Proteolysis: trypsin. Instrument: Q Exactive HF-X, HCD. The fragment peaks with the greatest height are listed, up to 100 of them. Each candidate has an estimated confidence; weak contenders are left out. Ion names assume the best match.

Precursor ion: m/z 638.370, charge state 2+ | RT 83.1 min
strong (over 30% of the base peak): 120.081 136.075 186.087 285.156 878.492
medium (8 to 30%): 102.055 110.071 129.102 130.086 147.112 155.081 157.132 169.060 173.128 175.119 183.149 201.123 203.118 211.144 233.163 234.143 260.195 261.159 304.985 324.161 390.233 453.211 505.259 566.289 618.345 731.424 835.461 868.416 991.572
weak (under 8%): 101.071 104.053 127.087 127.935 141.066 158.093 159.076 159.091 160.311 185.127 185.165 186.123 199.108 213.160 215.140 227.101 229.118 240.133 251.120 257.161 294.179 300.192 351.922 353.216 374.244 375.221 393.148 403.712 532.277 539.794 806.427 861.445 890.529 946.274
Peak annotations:
- 147.112: y1+ +K
- 234.143: y2+ +S
- 390.233: y4+ +GV
- 505.259: y5+ +D
- 618.345: y6+ +I
- 731.424: y7+ +I
- 878.492: y8+ +F
- 991.572: y9+ +L
- 186.087: b2+ +AN
- 285.156: b3+ +V
- 129.102: y1-H2O+
- 130.086: y1-NH3+
- 169.060: b2-NH3+
- 158.093: a2+
- 257.161: a3+
- 185.165: VL-CO internal
- 201.123: ID-CO internal
- 213.160: VL internal
- 229.118: ID internal
- 233.163: LF-CO internal
- 261.159: LF internal
- 374.244: LFI internal
- 120.081: F immonium
Call: ANVLFIIDGVSK
Match probability: 99%
Elemental formula: C59H98N14O17
Matched intensity: 56%
Bond coverage: 9 of 11
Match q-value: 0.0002
Measured neutral mass: 1274.725 Da
Order taken from the database: A1-N2, G9-V10